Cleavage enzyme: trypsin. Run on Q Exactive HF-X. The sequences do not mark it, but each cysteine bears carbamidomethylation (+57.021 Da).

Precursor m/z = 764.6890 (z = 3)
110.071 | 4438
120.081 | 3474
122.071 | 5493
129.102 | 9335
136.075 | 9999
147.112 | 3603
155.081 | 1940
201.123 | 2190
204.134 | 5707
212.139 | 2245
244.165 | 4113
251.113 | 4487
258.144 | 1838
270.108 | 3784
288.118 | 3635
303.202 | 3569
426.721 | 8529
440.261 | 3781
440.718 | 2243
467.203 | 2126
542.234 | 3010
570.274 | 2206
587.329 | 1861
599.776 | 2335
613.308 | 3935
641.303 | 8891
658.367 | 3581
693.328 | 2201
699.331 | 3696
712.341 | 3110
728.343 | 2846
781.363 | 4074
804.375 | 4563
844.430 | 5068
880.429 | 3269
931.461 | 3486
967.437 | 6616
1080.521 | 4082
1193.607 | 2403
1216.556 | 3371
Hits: {"ATDLDEGPNGEIIYSFGSHNR": "strong, 90%"}
PTMs: none
Calculated mass: 2291.0455 Da
Precursor error: -0.1 ppm
Explained intensity: 32%
Bond coverage: 6 of 20
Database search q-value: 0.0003
Measured neutral mass: 2291.045 Da
Residues the ladder does not order: A1-D3, L4-E11, S15-F16, G17-R21
Peak annotations: y5 570.27; y7 804.38; y8 967.44; y9 1080.52; y10 1193.61; b3 288.12; y6-18 699.33; b2-18 155.08; b3-18 270.11; Imm-H 110.07; Imm-F 120.08; Imm-Y 136.08